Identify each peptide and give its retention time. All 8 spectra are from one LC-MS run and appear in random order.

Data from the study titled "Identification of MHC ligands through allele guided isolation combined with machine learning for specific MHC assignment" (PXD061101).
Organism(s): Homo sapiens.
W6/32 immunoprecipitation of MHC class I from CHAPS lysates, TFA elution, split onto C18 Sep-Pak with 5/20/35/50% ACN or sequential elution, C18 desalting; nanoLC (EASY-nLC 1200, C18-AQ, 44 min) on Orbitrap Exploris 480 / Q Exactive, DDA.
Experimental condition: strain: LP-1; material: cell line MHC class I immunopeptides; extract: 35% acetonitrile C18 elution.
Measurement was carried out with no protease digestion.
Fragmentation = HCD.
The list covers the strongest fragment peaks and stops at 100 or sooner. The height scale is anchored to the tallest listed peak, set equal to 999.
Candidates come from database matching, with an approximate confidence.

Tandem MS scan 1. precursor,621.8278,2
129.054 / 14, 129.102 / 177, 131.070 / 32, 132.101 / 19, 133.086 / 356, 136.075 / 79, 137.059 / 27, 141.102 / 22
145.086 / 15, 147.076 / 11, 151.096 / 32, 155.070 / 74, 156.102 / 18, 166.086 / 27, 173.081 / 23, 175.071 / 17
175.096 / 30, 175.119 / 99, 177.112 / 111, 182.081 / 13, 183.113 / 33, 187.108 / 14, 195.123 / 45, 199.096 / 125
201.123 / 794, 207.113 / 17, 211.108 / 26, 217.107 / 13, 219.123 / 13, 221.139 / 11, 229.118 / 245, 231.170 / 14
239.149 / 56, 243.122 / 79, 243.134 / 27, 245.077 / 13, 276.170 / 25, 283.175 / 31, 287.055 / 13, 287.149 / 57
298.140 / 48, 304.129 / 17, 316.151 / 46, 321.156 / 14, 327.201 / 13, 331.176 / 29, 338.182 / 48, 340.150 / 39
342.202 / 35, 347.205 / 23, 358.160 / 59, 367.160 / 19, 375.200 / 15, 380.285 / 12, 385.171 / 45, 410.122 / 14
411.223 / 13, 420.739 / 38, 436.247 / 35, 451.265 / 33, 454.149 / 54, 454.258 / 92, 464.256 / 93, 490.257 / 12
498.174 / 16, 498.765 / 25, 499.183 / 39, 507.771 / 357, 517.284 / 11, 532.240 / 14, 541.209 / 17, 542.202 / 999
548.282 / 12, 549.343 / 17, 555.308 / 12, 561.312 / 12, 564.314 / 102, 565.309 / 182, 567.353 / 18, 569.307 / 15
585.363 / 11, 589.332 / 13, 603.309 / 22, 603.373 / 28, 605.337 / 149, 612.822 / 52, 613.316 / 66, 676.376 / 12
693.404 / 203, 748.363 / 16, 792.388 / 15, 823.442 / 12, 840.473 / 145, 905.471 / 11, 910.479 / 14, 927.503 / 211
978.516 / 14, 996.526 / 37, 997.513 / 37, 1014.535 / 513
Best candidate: DISSFKNIYR
Posterior probability: 99%
Other candidates: none in contention
Matched peaks:
| m/z | ion |
|---|---|
| 201.123 | a2 |
| 1014.535 | y8 |
| 507.771 | y8++ |
| 229.118 | b2 |
| 927.503 | y7 |
| 693.404 | y5 |
| 565.309 | y4 |
| 840.473 | y6 |
| 564.314 | y9++ |
| 175.119 | y1 |
| 464.256 | y7++ |
| 136.075 | imm. Y |
| 613.316 | prec-NH3++ |
| 612.822 | prec-H2O++ |
| 298.140 | b3-H2O |
| 338.182 | y2 |
| 316.151 | b3 |
| 385.171 | b4-H2O |
| 420.739 | y6++ |
| 996.526 | y8-H2O |
| 997.513 | y8-NH3 |
| 451.265 | y3 |
| 211.108 | b2-H2O |
| 498.765 | y8-H2O++ |
| 276.170 | internal FK |
| 347.205 | y5++ |
| 175.071 | internal SS |
| 792.388 | b7 |
| 321.156 | y2-NH3 |
| 910.479 | y7-NH3 |
| 532.240 | b5-H2O |
| 548.282 | y4-NH3 |
| 555.308 | y9-H2O++ |
| 823.442 | y6-NH3 |
| 676.376 | y5-NH3 |
| 905.471 | b8 |
| 147.076 | internal SS-CO |
RT (min): 45.5

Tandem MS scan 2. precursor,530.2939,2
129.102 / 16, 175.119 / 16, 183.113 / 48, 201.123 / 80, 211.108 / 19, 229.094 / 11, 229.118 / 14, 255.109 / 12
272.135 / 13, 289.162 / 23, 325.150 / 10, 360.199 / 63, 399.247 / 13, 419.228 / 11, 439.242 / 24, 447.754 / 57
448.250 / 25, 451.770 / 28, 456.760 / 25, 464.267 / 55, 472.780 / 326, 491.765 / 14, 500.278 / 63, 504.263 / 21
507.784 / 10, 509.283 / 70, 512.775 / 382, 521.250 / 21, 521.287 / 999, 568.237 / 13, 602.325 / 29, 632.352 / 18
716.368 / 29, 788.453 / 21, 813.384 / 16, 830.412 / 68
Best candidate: DRRGRPVGF
Posterior probability: 99%
Other candidates: none in contention
Matched peaks:
| m/z | ion |
|---|---|
| 521.287 | prec-H2O++ |
| 472.780 | y8++ |
| 447.754 | b8++ |
| 464.267 | y8-NH3++ |
| 439.242 | b8-NH3++ |
| 788.453 | y7 |
| 632.352 | y6 |
| 272.135 | b2 |
| 255.109 | b2-NH3 |
| 419.228 | y4 |
Another precursor seems to contribute: EVNNELANR (2+), giving y1 175.119, b2 229.118, y2 289.162, y3 360.199, y5 602.325, y6 716.368, y7 830.412
RT (min): 11.4

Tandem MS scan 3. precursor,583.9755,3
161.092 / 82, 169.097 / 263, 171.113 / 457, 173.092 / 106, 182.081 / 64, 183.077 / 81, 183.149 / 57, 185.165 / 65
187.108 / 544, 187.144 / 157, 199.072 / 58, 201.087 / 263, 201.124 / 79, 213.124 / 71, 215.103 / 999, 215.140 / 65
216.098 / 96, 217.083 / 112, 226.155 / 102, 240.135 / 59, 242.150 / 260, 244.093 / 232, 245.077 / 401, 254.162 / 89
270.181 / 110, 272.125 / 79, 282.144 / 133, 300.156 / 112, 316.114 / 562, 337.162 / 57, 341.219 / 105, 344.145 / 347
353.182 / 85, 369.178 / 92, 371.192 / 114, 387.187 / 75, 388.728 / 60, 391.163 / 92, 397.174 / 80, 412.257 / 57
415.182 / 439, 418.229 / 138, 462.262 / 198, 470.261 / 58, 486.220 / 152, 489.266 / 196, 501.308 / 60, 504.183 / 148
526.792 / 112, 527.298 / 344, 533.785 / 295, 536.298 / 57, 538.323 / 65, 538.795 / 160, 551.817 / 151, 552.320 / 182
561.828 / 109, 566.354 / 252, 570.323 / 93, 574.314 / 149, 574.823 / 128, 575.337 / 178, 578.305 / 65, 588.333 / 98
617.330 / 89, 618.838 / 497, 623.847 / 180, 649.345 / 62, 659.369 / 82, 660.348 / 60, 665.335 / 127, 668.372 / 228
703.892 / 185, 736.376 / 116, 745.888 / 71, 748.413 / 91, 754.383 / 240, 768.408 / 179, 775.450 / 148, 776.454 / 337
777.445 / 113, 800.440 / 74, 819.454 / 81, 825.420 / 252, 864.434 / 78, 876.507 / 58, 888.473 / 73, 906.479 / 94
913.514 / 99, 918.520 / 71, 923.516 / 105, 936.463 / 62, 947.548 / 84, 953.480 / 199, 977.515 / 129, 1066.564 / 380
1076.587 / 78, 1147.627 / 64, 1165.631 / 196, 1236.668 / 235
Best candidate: VDEAVAVLQAHQAKEAA
Posterior probability: 99%
Other candidates: none in contention
Matched peaks:
| m/z | ion |
|---|---|
| 215.103 | b2 |
| 316.114 | internal DEA |
| 187.108 | a2 |
| 618.838 | y12++ |
| 171.113 | internal AV |
| 415.182 | b4 |
| 245.077 | internal DE |
| 1066.564 | y10 |
| 344.145 | b3 |
| 533.785 | y10++ |
| 201.087 | internal EA |
| 242.150 | internal LQ |
| 825.420 | y8 |
| 754.383 | y7 |
| 1236.668 | y12 |
| 668.372 | y13++ |
| 953.480 | y9 |
| 489.266 | y5 |
| 1165.631 | y11 |
| 703.892 | y14++ |
| 768.408 | y15++ |
| 574.314 | y11-H2O++ |
| 418.229 | y4 |
| 282.144 | internal EAV-H2O |
| 736.376 | y7-H2O |
| 371.192 | internal EAVA |
| 217.083 | internal DE-CO |
| 300.156 | internal EAV |
| 270.181 | internal VAV |
| 173.092 | internal EA-CO |
| 341.219 | internal VLQ |
| 369.178 | y7-NH3++ |
| 617.330 | y6 |
| 161.092 | y2 |
| 659.369 | y13-H2O++ |
| 183.077 | internal EA-H2O |
| 397.174 | b4-H2O |
| 272.125 | y3-H2O |
| 387.187 | a4 |
| 578.305 | prec-NH3+++ |
| 1147.627 | y11-H2O |
| 412.257 | internal AVLQ |
| 337.162 | internal QAH |
RT (min): 39.7

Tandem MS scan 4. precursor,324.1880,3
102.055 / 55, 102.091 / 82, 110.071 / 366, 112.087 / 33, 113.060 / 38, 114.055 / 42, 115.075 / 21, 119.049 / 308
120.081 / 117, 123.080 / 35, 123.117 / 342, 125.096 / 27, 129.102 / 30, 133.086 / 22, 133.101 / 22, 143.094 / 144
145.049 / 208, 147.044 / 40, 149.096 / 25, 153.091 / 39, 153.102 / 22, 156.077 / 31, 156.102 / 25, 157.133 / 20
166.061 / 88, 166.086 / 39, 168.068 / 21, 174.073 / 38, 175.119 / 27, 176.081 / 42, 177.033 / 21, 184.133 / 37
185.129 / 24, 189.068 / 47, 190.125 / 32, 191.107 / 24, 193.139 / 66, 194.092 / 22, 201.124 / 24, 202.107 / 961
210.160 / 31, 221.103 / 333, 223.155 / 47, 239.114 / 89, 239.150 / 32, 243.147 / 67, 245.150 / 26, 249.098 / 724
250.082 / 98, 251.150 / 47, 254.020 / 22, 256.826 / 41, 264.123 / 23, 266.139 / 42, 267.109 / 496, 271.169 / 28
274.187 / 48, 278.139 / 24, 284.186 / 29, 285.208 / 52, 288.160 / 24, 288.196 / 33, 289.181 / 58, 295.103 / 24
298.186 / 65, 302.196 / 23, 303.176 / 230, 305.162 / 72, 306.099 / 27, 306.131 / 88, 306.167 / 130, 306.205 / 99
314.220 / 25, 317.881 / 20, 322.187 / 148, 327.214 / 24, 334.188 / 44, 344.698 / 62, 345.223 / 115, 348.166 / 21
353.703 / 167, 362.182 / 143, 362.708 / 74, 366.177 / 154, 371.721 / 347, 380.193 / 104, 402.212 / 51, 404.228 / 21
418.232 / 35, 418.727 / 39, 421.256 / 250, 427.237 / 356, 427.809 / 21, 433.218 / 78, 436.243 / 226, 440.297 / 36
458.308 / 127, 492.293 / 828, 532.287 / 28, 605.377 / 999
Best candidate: VEHLAVRF
Posterior probability: 99%
Other candidates: none in contention
Matched peaks:
| m/z | ion |
|---|---|
| 605.377 | y5 |
| 492.293 | y4 |
| 110.071 | imm. H |
| 427.237 | y7-H2O++ |
| 371.721 | y6++ |
| 421.256 | y3 |
| 436.243 | y7++ |
| 366.177 | b3 |
| 322.187 | y2 |
| 362.182 | internal EHL-H2O |
| 120.081 | imm. F |
| 380.193 | internal EHL |
| 305.162 | y2-NH3 |
| 102.055 | imm. E |
| 166.086 | y1 |
| 440.297 | internal LAVR |
| 112.087 | imm. R-NH3 |
| 532.287 | b5-H2O |
| 327.214 | internal AVR |
| 201.124 | a2 |
| 348.166 | b3-H2O |
| 404.228 | y3-NH3 |
RT (min): 38.8

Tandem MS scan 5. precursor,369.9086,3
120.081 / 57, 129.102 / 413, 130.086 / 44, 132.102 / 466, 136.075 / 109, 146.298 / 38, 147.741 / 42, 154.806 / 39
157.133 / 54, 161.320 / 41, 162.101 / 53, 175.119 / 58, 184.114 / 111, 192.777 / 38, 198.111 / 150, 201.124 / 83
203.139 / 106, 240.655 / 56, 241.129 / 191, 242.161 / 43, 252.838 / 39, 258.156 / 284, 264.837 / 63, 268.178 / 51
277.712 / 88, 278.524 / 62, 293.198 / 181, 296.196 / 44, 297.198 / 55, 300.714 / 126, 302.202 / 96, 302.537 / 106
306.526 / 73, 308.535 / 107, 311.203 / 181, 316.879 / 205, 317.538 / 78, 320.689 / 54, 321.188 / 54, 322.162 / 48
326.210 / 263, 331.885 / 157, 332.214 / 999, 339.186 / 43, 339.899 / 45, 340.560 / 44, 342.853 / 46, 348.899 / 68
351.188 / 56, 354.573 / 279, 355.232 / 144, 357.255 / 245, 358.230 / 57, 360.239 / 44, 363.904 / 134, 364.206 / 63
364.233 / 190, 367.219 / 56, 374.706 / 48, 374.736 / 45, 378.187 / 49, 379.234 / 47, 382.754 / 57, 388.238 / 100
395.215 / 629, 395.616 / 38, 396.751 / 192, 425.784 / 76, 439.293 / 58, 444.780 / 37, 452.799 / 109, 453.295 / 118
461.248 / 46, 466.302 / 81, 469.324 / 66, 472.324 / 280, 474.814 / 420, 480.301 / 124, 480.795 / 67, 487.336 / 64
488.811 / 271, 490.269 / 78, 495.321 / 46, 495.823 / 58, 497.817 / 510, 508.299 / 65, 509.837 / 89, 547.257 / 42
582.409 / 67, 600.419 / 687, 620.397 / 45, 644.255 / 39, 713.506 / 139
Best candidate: TRHLKRLAL
Posterior probability: 99%
Other candidates: none in contention
Matched peaks:
| m/z | ion |
|---|---|
| 600.419 | y5 |
| 395.215 | b3 |
| 132.102 | y1 |
| 258.156 | b2 |
| 472.324 | y4 |
| 488.811 | b8++ |
| 357.255 | y6++ |
| 396.751 | b6++ |
| 241.129 | b2-NH3 |
| 364.233 | prec-NH3+++ |
| 198.111 | b3++ |
| 713.506 | y6 |
| 363.904 | prec-H2O+++ |
| 300.714 | y5++ |
| 480.301 | b8-NH3++ |
| 453.295 | b7++ |
| 203.139 | y2 |
| 388.238 | b6-NH3++ |
| 425.784 | y7++ |
| 469.324 | internal KRLA |
| 508.299 | b4 |
| 367.219 | a3 |
| 378.187 | b3-NH3 |
| 495.321 | y8-NH3++ |
| 444.780 | b7-NH3++ |
RT (min): 11.3

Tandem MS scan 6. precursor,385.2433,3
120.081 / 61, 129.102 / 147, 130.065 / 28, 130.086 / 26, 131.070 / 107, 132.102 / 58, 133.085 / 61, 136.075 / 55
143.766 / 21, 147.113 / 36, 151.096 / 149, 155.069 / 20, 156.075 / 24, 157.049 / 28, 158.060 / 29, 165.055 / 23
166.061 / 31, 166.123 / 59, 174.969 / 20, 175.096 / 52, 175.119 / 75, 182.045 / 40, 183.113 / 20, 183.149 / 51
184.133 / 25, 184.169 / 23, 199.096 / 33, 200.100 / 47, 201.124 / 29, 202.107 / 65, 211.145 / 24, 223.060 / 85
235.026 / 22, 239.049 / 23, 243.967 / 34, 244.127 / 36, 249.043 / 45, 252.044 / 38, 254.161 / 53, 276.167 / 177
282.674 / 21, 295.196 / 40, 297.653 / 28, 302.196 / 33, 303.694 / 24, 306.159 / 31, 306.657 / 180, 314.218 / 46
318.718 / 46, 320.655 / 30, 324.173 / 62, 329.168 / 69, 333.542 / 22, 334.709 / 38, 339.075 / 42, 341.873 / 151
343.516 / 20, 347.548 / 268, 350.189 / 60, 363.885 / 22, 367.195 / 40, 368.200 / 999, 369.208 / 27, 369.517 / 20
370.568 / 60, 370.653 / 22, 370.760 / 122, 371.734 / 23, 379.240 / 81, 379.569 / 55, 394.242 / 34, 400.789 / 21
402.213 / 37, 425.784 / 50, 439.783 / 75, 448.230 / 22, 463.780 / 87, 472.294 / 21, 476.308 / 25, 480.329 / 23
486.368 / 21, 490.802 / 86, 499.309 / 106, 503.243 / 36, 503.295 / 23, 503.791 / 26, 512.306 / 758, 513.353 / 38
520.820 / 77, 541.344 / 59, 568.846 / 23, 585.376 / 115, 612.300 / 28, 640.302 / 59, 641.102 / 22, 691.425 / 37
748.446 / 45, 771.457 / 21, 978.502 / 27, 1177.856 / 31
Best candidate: IPRIRIETR
Posterior probability: 99%
Other candidates: none in contention
Matched peaks:
| m/z | ion |
|---|---|
| 512.306 | y8-NH3++ |
| 347.548 | y8+++ |
| 276.167 | y2 |
| 463.780 | y7-NH3++ |
| 379.240 | prec-H2O+++ |
| 520.820 | y8++ |
| 439.783 | b7++ |
| 175.119 | y1 |
| 379.569 | prec-NH3+++ |
| 183.149 | a2 |
| 318.718 | b5++ |
| 394.242 | y6++ |
| 211.145 | b2 |
| 480.329 | b4 |
| 472.294 | y7++ |
RT (min): 26.7

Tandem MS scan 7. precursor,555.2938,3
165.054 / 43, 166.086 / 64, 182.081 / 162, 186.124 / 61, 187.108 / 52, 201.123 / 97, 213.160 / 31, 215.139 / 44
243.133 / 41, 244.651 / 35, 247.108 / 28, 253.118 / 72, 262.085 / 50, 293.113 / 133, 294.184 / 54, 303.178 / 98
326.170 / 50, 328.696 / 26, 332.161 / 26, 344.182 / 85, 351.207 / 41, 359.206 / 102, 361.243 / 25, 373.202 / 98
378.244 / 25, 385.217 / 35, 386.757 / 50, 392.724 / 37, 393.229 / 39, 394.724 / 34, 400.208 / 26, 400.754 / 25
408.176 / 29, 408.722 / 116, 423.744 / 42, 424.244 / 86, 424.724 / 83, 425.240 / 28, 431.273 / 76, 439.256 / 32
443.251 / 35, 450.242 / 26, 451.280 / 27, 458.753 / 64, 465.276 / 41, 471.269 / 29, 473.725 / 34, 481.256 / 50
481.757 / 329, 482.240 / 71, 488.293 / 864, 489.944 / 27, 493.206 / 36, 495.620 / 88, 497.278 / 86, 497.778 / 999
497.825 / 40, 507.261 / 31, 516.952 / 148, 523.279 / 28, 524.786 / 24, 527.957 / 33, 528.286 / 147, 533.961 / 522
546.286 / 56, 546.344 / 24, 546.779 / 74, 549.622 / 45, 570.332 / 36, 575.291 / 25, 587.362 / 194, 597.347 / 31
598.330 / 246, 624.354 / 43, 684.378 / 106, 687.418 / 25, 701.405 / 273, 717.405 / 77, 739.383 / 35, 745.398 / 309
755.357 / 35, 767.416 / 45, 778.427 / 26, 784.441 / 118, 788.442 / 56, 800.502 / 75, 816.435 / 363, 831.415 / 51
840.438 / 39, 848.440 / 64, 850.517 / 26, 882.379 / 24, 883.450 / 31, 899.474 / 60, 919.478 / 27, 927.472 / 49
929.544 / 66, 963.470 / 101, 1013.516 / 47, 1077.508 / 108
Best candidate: DLRVNFAM(ox)NVGKARG
Posterior probability: 99%
Other candidates: none in contention
Matched peaks:
| m/z | ion |
|---|---|
| 488.293 | y5 |
| 533.961 | prec-CH4SO+++ |
| 816.435 | b7 |
| 745.398 | b6 |
| 701.405 | y7 |
| 598.330 | b5 |
| 587.362 | y6 |
| 516.952 | y14+++ |
| 784.441 | y8-CH4SO |
| 408.722 | b7++ |
| 1077.508 | b9 |
| 684.378 | y7-NH3 |
| 963.470 | b8 |
| 373.202 | b6++ |
| 303.178 | y3 |
| 201.123 | a2 |
| 424.724 | y8++ |
| 717.405 | a6 |
| 431.273 | y4 |
| 482.240 | b8++ |
| 848.440 | y8 |
| 186.124 | internal GK |
| 899.474 | b8-CH4SO |
| 788.442 | a7 |
| 294.184 | y6++ |
| 831.415 | y8-NH3 |
| 262.085 | internal M(ox)N |
| 1013.516 | b9-CH4SO |
| 549.622 | prec-NH3+++ |
| 351.207 | y7++ |
| 392.724 | y8-CH4SO++ |
| 570.332 | y6-NH3 |
| 244.651 | y5++ |
| 385.217 | b3 |
| 473.725 | b8-NH3++ |
| 471.269 | y5-NH3 |
| 919.478 | y9 |
| 400.208 | b7-NH3++ |
Another precursor seems to contribute: KVKPSFLEY (2+), giving y1 182.081, b6 687.418, y6 755.357, b7 800.502, y7 883.450, b8 929.544
RT (min): 39.5

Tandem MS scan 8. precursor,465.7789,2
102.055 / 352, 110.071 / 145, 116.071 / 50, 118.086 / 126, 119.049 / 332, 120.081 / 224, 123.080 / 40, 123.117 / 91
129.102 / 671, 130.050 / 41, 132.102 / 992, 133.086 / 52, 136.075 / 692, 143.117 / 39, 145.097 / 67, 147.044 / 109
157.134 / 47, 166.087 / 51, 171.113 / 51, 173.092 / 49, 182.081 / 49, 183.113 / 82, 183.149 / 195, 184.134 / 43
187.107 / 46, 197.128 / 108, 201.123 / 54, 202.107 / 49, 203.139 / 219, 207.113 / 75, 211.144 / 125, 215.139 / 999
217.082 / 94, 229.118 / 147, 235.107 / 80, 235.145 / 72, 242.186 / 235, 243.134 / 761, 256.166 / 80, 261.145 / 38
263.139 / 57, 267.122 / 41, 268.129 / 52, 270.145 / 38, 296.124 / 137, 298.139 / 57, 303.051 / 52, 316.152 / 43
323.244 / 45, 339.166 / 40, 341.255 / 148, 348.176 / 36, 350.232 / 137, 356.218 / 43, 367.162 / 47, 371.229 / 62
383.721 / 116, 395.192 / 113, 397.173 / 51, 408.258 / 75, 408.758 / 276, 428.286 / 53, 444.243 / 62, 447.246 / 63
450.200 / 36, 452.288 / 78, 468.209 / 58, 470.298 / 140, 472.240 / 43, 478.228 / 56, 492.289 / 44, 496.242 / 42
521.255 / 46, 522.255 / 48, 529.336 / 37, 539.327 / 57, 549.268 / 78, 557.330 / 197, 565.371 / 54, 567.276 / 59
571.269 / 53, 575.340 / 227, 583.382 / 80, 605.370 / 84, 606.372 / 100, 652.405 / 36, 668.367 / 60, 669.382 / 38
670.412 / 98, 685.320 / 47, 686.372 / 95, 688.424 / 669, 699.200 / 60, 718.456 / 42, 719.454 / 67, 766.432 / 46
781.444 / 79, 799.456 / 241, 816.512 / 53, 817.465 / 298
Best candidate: LELKVSEL
Posterior probability: 99%
Other candidates: none in contention
Matched peaks:
| m/z | ion |
|---|---|
| 215.139 | a2 |
| 132.102 | y1 |
| 243.134 | b2 |
| 688.424 | y6 |
| 102.055 | imm. E |
| 817.465 | y7 |
| 799.456 | b7 |
| 575.340 | y5 |
| 557.330 | y5-H2O |
| 341.255 | internal LKV |
| 470.298 | internal ELKV |
| 670.412 | b6 |
| 583.382 | b5 |
| 781.444 | b7-H2O |
| 447.246 | y4 |
| 371.229 | internal ELK |
| 444.243 | internal KVSE |
| 298.139 | internal VSE-H2O |
| 565.371 | b5-H2O |
| 428.286 | internal LKVS |
| 356.218 | b3 |
| 316.152 | internal VSE |
| 261.145 | y2 |
| 652.405 | b6-H2O |
| 348.176 | y3 |
RT (min): 59.7